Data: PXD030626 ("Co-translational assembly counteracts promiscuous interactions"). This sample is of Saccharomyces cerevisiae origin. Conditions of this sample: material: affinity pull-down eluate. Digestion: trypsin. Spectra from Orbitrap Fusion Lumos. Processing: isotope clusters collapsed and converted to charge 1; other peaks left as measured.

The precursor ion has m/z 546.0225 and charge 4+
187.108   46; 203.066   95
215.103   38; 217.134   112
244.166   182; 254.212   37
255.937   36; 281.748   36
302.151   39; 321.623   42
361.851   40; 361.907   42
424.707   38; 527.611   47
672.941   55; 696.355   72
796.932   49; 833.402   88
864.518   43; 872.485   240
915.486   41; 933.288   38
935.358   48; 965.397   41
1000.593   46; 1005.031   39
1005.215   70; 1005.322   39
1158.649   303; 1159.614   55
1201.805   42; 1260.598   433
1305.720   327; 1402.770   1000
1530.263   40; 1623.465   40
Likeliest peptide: SDVDSSSTPFGTKPNTSTKPK
Reliability: very likely
Modified residues: none
Molecular formula: C92H149N25O36
Theoretical neutral mass: 2180.0597 Da
Precursor error: +0.5 ppm
Explained intensity: 57%
Cleavages seen: 6 of 20
Observed mass: 2180.061 Da
Order taken from the database: S1-D2, V3-T8, G11-K13, P14-K19, P20-K21
Peaks accounted for: 187.108 [internal DV-CO] | 203.066 [b2+] | 215.103 [internal DV] | 244.166 [y2+] | 302.151 [internal PFG] | 872.485 [y8+] | 1158.649 [y11+] | 1305.720 [y12+] | 1402.770 [y13+]